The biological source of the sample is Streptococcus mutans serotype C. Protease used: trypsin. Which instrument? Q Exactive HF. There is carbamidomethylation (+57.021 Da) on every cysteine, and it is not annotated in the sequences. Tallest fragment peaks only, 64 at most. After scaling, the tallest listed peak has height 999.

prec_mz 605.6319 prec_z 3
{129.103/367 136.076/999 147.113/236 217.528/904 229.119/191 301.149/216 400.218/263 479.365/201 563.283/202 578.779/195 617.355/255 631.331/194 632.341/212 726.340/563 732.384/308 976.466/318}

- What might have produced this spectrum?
  DGKVYYLDEDSGQVVK
Probability correct: 99%

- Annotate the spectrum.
  - 129.103: y(1)-H2O
- 136.076: imm Y
- 147.113: y(1)
- 229.119: LD internal
- 301.149: b(3)
- 400.218: b(4)
- 563.283: b(5)
- 617.355: y(6)
- 726.340: b(6)
- 732.384: y(7)
- 976.466: y(9)

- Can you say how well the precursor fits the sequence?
  m/z (calc) = 605.6317; error = +0.3 ppm.

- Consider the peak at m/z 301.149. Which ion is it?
  m/z 301.149 = b(3); the first 3 residues (DGK), charge 1+.